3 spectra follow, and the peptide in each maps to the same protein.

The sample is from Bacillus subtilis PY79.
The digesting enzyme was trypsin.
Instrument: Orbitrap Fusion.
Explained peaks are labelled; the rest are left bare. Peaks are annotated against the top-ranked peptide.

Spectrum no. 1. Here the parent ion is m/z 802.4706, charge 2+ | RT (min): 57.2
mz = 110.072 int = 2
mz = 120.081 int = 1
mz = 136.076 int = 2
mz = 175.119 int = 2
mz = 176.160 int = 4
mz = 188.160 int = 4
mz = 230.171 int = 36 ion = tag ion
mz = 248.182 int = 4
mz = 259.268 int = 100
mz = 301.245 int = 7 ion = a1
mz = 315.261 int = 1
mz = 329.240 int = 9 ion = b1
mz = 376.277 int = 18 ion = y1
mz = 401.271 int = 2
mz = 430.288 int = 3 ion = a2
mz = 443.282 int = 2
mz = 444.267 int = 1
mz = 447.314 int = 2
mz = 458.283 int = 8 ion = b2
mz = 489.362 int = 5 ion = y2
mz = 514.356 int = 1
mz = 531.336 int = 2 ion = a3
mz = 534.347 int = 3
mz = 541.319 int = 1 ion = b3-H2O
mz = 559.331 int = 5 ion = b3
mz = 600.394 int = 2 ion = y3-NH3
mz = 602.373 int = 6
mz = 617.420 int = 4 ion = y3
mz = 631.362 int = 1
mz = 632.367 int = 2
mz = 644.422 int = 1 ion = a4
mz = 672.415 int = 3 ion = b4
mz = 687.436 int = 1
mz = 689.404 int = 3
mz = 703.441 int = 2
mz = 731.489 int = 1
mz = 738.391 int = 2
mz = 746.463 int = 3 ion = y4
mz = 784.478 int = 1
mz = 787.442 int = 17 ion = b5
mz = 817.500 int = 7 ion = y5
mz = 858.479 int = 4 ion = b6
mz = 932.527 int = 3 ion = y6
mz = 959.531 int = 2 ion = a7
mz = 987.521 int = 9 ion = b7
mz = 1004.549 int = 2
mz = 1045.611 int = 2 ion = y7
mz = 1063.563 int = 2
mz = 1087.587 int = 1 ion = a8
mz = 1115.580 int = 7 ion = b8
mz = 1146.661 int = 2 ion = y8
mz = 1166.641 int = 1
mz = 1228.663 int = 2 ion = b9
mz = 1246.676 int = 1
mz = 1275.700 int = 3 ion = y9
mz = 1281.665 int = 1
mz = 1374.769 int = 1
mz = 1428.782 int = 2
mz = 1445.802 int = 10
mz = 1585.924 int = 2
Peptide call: [+229.1629]-VETLDAEQIK[+229.1629]
How sure: high

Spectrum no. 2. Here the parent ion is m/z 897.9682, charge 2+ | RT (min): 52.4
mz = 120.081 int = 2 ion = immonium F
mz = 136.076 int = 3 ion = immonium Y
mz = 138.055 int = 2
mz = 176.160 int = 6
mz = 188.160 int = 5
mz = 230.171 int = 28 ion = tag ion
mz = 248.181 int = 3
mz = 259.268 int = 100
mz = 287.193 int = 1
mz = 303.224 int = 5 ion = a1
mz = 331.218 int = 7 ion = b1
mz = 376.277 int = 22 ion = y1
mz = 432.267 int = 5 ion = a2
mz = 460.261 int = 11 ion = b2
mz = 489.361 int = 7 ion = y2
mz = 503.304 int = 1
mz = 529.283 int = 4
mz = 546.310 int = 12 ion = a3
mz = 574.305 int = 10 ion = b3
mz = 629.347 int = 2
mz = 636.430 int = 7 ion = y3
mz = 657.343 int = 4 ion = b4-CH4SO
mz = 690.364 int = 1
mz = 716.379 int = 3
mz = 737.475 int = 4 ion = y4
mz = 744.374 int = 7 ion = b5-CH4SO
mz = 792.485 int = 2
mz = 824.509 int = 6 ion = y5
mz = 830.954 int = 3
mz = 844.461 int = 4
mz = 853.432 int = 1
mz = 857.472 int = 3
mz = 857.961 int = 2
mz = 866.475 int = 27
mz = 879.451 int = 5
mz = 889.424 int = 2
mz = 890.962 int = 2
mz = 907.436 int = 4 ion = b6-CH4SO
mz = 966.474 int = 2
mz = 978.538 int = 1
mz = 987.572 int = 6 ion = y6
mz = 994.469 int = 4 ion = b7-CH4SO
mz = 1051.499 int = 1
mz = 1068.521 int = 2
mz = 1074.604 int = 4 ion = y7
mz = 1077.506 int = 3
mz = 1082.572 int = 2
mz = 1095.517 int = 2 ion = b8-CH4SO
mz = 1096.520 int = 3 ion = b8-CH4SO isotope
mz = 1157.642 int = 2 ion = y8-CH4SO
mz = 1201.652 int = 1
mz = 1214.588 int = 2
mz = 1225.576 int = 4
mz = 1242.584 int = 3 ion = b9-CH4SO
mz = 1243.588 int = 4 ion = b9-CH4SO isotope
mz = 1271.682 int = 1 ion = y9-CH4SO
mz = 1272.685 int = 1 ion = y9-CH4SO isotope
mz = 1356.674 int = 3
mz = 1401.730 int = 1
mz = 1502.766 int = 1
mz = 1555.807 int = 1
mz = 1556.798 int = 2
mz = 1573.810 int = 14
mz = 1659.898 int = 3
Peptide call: [+229.1629]-TENM[+15.9949]SYSTFIK[+229.1629]
How sure: high

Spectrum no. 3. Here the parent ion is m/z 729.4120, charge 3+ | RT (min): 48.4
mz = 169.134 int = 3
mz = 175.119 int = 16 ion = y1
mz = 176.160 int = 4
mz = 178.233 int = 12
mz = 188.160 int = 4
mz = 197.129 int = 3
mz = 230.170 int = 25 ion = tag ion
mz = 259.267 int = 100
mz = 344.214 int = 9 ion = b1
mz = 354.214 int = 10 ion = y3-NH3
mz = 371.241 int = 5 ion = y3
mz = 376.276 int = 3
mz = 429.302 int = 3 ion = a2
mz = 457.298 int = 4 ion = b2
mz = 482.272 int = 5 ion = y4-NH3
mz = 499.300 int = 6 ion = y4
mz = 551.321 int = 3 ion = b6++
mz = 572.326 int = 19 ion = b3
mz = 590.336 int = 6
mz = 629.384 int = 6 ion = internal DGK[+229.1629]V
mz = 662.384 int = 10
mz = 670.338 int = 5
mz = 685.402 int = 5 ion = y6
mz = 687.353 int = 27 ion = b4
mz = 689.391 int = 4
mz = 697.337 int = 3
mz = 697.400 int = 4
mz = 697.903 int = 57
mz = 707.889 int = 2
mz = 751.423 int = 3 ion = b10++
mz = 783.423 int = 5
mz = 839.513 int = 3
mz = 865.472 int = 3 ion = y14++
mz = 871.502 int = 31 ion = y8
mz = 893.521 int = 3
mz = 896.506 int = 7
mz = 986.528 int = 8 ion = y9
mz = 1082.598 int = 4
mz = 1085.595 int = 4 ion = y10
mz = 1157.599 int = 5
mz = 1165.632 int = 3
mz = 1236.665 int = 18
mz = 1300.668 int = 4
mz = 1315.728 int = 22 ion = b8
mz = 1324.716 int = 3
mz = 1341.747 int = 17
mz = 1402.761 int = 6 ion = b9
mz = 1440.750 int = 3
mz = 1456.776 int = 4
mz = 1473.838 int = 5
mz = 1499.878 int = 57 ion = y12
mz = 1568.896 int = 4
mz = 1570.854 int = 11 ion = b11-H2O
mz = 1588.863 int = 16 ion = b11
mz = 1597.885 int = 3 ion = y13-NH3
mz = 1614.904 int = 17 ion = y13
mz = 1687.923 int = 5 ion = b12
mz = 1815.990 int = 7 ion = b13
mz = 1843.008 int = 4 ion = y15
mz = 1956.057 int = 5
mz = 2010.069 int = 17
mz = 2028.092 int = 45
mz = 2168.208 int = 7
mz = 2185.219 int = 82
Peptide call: [+229.1629]-NLDDGK[+229.1629]VDSVSVQPVR
How sure: high

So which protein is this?
ATP-dependent zinc metalloprotease FtsH (ftsH, P37476).

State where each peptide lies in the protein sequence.
TENMSYSTFIK (32-42), NLDDGKVDSVSVQPVR (43-58), VETLDAEQIK (589-598).

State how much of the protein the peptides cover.
37 of 637 residues, which is 6%.